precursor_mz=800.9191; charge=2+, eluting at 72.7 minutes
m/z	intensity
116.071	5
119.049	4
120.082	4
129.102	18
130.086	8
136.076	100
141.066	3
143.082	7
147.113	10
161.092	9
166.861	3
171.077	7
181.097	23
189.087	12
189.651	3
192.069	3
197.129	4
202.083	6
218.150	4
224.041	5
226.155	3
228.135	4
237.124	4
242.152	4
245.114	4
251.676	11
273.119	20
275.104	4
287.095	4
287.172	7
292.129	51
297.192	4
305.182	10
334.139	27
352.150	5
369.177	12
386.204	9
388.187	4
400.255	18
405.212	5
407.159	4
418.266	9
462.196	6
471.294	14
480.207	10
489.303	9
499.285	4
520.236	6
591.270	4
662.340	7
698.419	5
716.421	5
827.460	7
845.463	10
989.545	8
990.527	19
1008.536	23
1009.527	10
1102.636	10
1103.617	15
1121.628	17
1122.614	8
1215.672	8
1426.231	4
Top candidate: STYQLYENLALSAK, 99%
Modified residues: none
Matched intensity: 65%
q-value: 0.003
From protein: Porin (DFE_1517, A0A2Z6AYH9)
Protein positions: 393-406
Peptide ends: one end was not made by the enzyme
Fragment matches:
ion	m/z
y1-H2O	129.102
y1-NH3	130.086
imm Y	136.076
y1	147.113
a2	161.092
b2-H2O	171.077
b2	189.087
y2	218.150
internal NL	228.135
internal QL	242.152
y3-H2O	287.172
internal YQ	292.129
y3	305.182
b3-H2O	334.139
b3	352.150
y4-H2O	400.255
internal YQL	405.212
internal YEN	407.159
y4	418.266
b4-H2O	462.196
y5-H2O	471.294
b4	480.207
y5	489.303
y7-H2O	698.419
y8-H2O	827.460
y9-H2O	990.527
y9	1008.536
y10-H2O	1103.617
y10	1121.628

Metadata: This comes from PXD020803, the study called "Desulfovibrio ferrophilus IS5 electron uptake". The sample is from Desulfovibrio ferrophilus. Whole cells lysed with SDS, trypsin digestion, formic acid quench, C18 spin-column desalting; Acquity M-Class UPLC with Orbitrap Q Exactive HF-X; Byonic database search. Cleavage enzyme: trypsin.